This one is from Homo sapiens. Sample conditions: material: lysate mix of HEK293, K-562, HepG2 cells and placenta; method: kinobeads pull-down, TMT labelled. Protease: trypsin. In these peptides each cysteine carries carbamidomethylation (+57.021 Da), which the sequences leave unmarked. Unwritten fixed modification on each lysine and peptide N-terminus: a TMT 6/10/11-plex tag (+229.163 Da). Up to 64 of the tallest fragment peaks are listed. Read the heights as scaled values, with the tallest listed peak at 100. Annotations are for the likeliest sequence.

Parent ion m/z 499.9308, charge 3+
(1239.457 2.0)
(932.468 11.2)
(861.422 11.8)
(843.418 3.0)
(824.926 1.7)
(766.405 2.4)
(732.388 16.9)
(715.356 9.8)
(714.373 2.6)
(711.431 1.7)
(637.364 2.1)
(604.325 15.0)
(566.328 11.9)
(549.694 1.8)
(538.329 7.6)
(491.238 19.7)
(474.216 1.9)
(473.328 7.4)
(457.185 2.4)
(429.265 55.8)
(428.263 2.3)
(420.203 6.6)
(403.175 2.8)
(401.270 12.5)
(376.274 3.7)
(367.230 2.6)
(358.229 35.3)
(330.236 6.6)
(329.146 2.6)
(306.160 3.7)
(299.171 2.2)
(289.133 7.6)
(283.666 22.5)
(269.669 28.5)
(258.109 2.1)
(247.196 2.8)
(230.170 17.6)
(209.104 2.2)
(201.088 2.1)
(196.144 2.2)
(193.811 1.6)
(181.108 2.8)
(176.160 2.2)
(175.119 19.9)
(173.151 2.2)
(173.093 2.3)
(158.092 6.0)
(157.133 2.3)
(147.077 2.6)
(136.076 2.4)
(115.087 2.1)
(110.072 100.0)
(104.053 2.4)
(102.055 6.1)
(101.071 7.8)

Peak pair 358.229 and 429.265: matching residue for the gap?
gap=71.036; residue=alanine (A); residue mass=71.037

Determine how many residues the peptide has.
11 residues in total.

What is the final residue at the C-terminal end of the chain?
R, arginine.

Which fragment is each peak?
- 175.119: y1
- 306.160: y2
- 420.203: y3
- 491.238: y4
- 604.325: y5
- 732.388: y6
- 861.422: y7
- 932.468: y8
- 358.229: b1
- 429.265: b2
- 566.328: b3
- 283.666: b3^2
- 637.364: b4
- 766.405: b5
- 158.092: y1-NH3
- 289.133: y2-NH3
- 403.175: y3-NH3
- 474.216: y4-NH3
- 715.356: y6-NH3
- 843.418: y7-H2O
- 330.236: a1
- 401.270: a2
- 538.329: a3
- 173.093: int AE-CO
- 181.108: int AH-CO
- 201.088: int AE
- 209.104: int AH
- 258.109: int EQ
- 299.171: int LAN
- 329.146: int AEQ
- 101.071: Imm-Q
- 102.055: Imm-E
- 104.053: Imm-M
- 110.072: Imm-H
- 230.170: tag ion

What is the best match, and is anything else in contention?
QAHAEQLANMR
How sure: secure
Other contenders: none

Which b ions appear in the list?
b1, b2, b3, b4 and b5.

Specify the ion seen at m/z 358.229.
The signal at m/z 358.229 corresponds to b1, namely the first residue (Q), charge 1+.